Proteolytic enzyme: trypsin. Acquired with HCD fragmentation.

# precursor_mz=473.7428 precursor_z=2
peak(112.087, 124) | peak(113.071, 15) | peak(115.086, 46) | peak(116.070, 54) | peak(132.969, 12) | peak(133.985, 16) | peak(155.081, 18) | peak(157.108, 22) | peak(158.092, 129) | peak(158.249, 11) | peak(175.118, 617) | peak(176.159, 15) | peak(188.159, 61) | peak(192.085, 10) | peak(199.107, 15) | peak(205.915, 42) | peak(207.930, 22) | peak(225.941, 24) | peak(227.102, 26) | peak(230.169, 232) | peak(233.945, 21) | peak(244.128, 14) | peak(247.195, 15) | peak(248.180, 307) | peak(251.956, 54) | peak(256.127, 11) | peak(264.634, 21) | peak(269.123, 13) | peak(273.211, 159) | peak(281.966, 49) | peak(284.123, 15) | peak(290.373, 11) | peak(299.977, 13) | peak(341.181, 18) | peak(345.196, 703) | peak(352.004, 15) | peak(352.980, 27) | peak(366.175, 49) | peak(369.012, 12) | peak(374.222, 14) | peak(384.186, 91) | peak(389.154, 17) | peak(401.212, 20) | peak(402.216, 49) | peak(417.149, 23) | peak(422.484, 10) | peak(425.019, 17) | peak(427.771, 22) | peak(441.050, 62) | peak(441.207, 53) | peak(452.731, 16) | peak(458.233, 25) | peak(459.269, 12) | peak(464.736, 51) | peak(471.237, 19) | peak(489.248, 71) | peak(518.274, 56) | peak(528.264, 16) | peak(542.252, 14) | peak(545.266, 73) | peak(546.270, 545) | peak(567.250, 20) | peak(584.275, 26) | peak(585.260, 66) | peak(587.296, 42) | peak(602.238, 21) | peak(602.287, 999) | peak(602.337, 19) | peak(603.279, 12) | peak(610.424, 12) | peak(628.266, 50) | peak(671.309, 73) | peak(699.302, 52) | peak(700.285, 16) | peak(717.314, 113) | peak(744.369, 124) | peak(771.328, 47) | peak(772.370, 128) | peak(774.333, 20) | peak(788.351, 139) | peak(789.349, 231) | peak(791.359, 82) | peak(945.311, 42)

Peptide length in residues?
Residues: 7.

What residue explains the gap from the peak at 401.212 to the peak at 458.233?
The gap is 57.021, which matches glycine (G), residue mass 57.021.

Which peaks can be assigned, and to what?
y_1 +R at 175.12, y_3 +PE at 401.21, y_4 +G at 458.23, y_5 +S at 545.27, y_6 +G at 602.29, b_1 +(tmt)-N(deam) at 345.20, b_2 +G at 402.22, b_3 +S at 489.25, b_4 +G at 546.27, b_6 +PE at 772.37, y_1-H2O at 157.11, y_1-NH3 at 158.09, y_3-NH3 at 384.19, y_4-NH3 at 441.21, y_6-H2O at 584.28, y_6-NH3 at 585.26, b_3-H2O at 471.24, b_4-H2O at 528.26, a_2 at 374.22, a_4 at 518.27, a_6 at 744.37, p-H2O++ at 464.74, int. GP at 155.08, int. PE-CO at 199.11, int. PE at 227.10, int. GPE at 284.12, Imm-R-NH3 at 112.09, cleaved tag at 230.17

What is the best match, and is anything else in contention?
(tmt)-N(deam)GSGPER (confidence 0.98)

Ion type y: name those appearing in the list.
y1, y3, y4, y5 and y6.